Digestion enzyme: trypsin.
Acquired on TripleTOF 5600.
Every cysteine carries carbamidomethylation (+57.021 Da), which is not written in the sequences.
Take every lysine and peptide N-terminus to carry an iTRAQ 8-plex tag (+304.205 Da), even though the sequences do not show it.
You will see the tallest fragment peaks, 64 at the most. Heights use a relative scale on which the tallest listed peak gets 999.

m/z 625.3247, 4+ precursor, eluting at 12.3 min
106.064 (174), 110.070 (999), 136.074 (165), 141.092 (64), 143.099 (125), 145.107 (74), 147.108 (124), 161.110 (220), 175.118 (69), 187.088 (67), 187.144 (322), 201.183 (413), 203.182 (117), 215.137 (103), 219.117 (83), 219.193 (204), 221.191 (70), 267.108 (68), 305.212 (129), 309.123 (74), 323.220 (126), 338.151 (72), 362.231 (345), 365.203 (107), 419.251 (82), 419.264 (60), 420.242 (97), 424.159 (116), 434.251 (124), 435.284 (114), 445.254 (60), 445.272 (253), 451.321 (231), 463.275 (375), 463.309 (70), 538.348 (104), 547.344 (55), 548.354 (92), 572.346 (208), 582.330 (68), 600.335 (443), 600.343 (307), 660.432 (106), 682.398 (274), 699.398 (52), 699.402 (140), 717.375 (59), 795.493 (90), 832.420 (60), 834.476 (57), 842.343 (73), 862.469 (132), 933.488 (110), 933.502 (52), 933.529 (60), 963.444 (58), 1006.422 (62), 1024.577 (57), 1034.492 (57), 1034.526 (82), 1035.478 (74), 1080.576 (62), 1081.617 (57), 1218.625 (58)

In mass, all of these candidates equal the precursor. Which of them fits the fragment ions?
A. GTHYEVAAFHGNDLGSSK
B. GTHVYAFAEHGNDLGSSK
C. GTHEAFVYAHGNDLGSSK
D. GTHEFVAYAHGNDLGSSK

Choice B, GTHVYAFAEHGNDLGSSK. For the b and y ions, the match counts are 9 for A, 13 for B, 10 for C and 10 for D.

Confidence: very high, 99%
Labelled peaks: imm. H 110.070; b2 463.275; b1 362.231; b3 600.343; y4 682.398; b2-H2O 445.272; y1 451.321; a3 572.346; imm. Y 136.074; b4 699.402; b5 862.469; whole tag 305.212; HGND internal 424.159; a2 435.284; y2 538.348; y5 795.493; EH internal 267.108; b3-H2O 582.330; b7 1080.576; y9 1218.625; a5 834.476; y7 1024.577; b6 933.502